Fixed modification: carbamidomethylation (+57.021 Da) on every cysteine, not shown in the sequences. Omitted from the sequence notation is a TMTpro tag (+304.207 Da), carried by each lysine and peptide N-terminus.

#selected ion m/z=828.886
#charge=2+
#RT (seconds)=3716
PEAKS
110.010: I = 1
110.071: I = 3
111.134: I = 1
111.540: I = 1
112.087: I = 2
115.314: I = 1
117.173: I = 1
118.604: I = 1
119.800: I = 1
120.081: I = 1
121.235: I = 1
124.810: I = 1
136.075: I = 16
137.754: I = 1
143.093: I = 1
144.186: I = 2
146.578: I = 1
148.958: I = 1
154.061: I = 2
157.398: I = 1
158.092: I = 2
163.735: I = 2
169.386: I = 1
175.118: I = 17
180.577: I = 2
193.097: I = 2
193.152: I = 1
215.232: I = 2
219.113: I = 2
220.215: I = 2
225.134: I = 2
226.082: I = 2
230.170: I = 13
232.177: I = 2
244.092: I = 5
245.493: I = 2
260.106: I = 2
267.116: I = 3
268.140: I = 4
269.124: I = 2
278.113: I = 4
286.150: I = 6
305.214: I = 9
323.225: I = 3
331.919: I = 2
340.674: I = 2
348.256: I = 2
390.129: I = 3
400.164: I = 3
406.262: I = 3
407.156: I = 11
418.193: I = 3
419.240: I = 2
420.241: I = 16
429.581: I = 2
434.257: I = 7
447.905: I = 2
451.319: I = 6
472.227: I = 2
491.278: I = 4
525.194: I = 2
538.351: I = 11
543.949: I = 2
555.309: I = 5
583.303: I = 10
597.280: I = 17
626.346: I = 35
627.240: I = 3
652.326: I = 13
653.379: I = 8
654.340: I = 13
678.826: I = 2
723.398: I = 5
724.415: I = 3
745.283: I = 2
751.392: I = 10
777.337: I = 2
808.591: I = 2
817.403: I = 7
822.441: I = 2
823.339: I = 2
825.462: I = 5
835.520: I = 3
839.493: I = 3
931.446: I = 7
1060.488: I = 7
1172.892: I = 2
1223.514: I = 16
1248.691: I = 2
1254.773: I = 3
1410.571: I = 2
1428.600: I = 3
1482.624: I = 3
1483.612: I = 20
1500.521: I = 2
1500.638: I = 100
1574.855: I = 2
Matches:
1. EGYYNEYMQR | very strong
Modified residues: only the fixed ones
Calculated monoisotopic mass: 1655.7574 Da
Share of listed intensity explained: 33%
Residues whose order the peaks leave open: Y7-Q9
Peak annotations: {"175.12": "y1", "597.28": "y4", "1223.51": "y9", "434.26": "b1", "491.28": "b2", "654.34": "b3", "817.40": "b4", "931.45": "b5", "1060.49": "b6", "158.09": "y1-NH3", "286.15": "y2-NH3", "823.34": "y6-NH3", "406.26": "a1", "626.35": "a3", "407.16": "int YNE", "112.09": "imm(R-NH3)", "136.08": "imm(Y)", "305.21": "whole tag"}

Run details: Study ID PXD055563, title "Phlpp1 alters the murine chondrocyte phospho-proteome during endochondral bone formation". The sample comes from Mus musculus. The sample: material: chondrocytes; extract: total protein (unenriched); fraction: 05. The digesting enzyme was trypsin. The data come from Orbitrap Fusion Lumos.